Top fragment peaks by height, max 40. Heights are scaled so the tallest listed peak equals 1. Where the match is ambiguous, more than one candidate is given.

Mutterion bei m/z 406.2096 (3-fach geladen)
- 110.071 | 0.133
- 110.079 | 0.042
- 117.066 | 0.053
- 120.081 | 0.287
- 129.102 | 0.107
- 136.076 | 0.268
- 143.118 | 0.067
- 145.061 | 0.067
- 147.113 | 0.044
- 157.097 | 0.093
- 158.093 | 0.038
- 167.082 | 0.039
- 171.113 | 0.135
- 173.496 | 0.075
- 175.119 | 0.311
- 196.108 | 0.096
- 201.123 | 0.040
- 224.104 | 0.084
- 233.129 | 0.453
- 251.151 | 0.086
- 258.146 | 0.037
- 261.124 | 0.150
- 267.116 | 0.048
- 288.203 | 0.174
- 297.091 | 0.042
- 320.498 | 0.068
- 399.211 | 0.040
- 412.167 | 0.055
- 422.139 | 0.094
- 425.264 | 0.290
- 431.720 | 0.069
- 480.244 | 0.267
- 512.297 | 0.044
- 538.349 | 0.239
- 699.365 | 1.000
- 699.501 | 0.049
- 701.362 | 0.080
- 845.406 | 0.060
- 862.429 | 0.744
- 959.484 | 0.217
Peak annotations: 110.071 H immonium; 117.066 internal GS-28; 136.076 Y immonium; 143.118 a2; 145.061 internal GS; 158.093 y1-17; 171.113 b2; 175.119 y1; 233.129 internal PY-28; 251.151 internal LH; 258.146 b3; 261.124 internal PY; 288.203 y2; 320.498 y7^3; 412.167 internal C(cm)LH; 422.139 internal PYC(cm); 425.264 y3; 431.720 y6^2; 480.244 y7^2; 538.349 y4; 699.365 y5; 845.406 y6-17; 862.429 y6; 959.484 y7
Potential peptides:
1. IGSPYC(cm)LHLR: 0.99
Elemental formula: C54H85N15O15S; Error: -0.0 ppm; Intensity explained: 81%; Backbone bonds with an ion: 8 of 9; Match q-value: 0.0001; Source protein: Band 4.1-like protein 5 (EPB41L5, Q9HCM4); Protein positions: 110-119; Taxon: Homo sapiens

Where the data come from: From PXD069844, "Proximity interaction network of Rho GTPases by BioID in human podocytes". Sample from Homo sapiens. Sample conditions: material: immortalized podocytes, streptavidin pulldown; treatment: BioID bait Cdc42; genotype: wild type. Digested with trypsin. Recorded on Orbitrap Fusion.